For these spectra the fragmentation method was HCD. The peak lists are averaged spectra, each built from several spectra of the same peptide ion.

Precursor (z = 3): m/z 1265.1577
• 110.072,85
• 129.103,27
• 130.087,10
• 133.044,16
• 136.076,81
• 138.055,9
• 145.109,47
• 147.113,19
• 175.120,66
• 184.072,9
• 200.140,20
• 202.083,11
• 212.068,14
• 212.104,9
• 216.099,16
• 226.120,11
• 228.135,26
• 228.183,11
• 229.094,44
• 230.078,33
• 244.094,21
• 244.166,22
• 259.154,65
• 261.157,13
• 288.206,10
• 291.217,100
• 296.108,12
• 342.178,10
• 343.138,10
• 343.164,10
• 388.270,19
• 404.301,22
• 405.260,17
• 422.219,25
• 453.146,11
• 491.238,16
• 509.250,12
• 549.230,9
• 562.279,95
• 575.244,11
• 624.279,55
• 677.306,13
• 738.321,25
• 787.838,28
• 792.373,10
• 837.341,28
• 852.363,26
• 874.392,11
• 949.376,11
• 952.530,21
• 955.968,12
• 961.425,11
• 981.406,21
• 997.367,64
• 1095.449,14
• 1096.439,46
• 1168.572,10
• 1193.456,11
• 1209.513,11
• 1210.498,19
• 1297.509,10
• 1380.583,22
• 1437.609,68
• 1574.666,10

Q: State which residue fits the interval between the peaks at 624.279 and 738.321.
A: The interval measures 114.042 and matches asparagine (N), residue mass 114.043.

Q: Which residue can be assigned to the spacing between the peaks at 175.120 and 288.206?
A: It works out to 113.086, which fits leucine or isoleucine (L/I) (residue mass 113.084).

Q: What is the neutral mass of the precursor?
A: The expression (m/z − 1.00728) × 3 evaluates to 3792.451 Da.

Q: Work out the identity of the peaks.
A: {"y1": 175.120, "y2": 288.206, "y4": 562.279, "y5": 677.306, "y6": 837.341, "y7": 997.367, "y8": 1096.439, "y9": 1209.513, "y11": 1380.583, "y12": 1437.609, "y13": 1574.666, "y13^2": 787.838, "y15^2": 949.376, "b1": 259.154, "b2": 422.219, "b3": 509.250, "b4": 624.279, "b5": 738.321, "b6": 852.363, "b7": 981.406, "b8": 1095.449, "b10": 1297.509, "b3-H2O": 491.238, "b9-NH3": 1193.456, "int NL-CO": 200.140, "int DN-CO": 202.083, "int NE-CO": 216.099, "int NL": 228.135, "int NN": 229.094, "int DN": 230.078, "int NE": 244.094, "int GGNL": 342.178, "int C[Carbamidomethyl]YE": 453.146, "imm(H)": 110.072, "imm(C(cam))": 133.044, "imm(Y)": 136.076, "tag ion": 145.109}

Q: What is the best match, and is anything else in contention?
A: [iTRAQ4plex]-NYSDNNENDSFC[Carbamidomethyl]YEC[Carbamidomethyl]YHGGNLVC[Carbamidomethyl]C[Carbamidomethyl]DNC[Carbamidomethyl]IR
Match probability: 0.99

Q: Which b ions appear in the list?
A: b1, b2, b3, b4, b5, b6, b7, b8 and b10.

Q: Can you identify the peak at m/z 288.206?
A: The peak at m/z 288.206 comes from y2, that is, the last 2 residues (IR), charge 1+.

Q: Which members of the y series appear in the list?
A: y1, y2, y4, y5, y6, y7, y8, y9, y11, y12, y13 and y15.